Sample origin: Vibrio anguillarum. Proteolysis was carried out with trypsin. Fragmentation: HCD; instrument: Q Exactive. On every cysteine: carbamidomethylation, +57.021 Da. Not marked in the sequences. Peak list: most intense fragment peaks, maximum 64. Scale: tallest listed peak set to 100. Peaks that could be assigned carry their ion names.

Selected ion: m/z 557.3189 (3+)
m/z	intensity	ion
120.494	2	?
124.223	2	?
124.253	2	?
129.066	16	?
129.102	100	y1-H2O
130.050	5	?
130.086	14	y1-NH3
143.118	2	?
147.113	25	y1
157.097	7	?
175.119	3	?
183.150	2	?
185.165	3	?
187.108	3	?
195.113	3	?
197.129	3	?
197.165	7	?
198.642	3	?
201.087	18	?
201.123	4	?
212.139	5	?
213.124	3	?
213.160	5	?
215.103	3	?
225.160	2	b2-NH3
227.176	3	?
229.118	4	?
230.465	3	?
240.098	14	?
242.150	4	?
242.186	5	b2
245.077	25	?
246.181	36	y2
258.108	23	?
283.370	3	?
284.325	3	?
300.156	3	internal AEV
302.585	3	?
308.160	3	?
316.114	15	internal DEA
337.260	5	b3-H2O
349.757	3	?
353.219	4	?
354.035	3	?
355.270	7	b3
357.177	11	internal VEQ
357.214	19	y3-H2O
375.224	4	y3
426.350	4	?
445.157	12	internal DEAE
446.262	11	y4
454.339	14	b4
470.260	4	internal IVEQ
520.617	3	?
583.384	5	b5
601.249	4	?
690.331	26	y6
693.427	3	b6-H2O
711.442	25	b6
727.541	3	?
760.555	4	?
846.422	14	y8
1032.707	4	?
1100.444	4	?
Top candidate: KIIVEQLGVDEAEVK (confidence 99%)
Mods: none; Theoretical neutral mass: 1668.9298 Da; Explained intensity: 62%; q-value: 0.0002; From protein: Acyl carrier protein (acpV, Q4VK22); Protein's organism: Vibrio anguillarum; Precursor neutral mass: 1668.935 Da; Order not fixed by the main ion series: K1-I2, G8-V9, D10-E11